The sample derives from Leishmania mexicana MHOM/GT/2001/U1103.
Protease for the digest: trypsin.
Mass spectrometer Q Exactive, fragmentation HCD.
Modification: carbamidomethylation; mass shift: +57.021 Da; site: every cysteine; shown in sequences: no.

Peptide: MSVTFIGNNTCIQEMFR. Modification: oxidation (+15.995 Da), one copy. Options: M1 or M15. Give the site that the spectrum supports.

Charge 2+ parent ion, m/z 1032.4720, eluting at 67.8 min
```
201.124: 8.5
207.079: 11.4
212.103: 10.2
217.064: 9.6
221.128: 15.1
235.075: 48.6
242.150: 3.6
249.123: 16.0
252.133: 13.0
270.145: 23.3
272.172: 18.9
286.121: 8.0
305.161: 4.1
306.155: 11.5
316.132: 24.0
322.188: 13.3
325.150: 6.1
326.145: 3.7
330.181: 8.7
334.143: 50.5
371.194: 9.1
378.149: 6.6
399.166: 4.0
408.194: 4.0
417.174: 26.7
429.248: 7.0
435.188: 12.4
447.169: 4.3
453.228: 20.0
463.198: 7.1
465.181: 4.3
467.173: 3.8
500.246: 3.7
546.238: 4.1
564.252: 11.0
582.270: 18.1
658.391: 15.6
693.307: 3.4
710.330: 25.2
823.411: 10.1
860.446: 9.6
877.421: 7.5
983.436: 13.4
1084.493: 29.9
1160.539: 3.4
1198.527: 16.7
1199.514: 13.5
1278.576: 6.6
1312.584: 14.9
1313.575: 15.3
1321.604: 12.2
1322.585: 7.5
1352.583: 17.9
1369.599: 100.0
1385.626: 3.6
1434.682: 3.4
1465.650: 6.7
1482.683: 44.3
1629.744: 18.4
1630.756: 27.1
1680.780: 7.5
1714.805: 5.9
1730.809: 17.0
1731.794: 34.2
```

The modification resides on M1; written in full, M(ox)SVTFIGNNTCIQEMFR. On the basis of b2 at 235.075, b3 at 334.143 and y11 at 1369.599, the site that fits is M1, not M15.

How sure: 99%
Annotation:
internal VT 201.124
a2 207.079
b2-H2O 217.064
internal TF-CO 221.128
b2 235.075
internal IQ 242.150
internal TF 249.123
b3-CH4SO 270.145
y2-NH3 305.161
b3-H2O 316.132
y2 322.188
b3 334.143
b4-CH4SO 371.194
b4-H2O 417.174
b4 435.188
y3 453.228
b5-H2O 564.252
b5 582.270
y5-NH3 693.307
y5 710.330
y6 823.411
y7 983.436
y8 1084.493
y9 1198.527
y10 1312.584
y11-NH3 1352.583
y11 1369.599
b13-NH3 1465.650
b13 1482.683
y13 1629.744
y13 M+1 1630.756
y14 1730.809